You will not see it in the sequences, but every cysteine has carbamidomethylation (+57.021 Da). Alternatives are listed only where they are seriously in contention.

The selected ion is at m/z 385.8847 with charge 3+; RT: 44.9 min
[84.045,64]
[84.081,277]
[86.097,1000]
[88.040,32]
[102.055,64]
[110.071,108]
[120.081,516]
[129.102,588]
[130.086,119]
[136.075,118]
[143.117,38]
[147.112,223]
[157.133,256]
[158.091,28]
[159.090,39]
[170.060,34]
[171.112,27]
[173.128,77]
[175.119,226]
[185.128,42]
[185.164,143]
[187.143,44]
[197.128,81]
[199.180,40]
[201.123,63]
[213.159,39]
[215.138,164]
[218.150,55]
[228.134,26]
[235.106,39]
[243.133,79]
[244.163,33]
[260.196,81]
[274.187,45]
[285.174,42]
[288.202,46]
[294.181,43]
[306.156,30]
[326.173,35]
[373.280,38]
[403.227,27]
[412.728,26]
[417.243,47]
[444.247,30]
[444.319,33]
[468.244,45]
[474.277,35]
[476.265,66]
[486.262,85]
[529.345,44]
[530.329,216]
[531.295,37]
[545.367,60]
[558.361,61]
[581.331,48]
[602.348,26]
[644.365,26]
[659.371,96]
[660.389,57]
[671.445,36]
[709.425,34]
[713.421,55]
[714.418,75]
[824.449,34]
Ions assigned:
- 147.112: y1
- 218.150: y2
- 468.244: y4
- 581.331: y5
- 709.425: y6
- 824.449: y7
- 412.728: y7^2+
- 486.262: y8^2+
- 185.128: b2
- 129.102: y1-18
- 130.086: y1-17
- 201.123: y2-17
- 157.133: a2
- 235.106: internal YA
- 444.247: internal DKIS
- 84.081: imm(K-17)
- 86.097: imm(L/I)
- 88.040: imm(D)
- 120.081: imm(F)
- 136.075: imm(Y)
Rank 1: AIFDKISYAK
Match probability: 99%
Modified residues: none | Chemical formula: C55H86N12O15 | Precursor error: -1.1 ppm | Source protein: Aminopeptidase N (A0A7M7QIJ2) | Protein positions: 1292-1301 | Order not fixed by the main ion series: A1-I2, S7-Y8

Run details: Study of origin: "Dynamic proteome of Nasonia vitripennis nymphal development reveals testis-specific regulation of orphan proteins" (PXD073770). Organism(s): Nasonia vitripennis. The protease here was trypsin. Instrument = Q Exactive HF.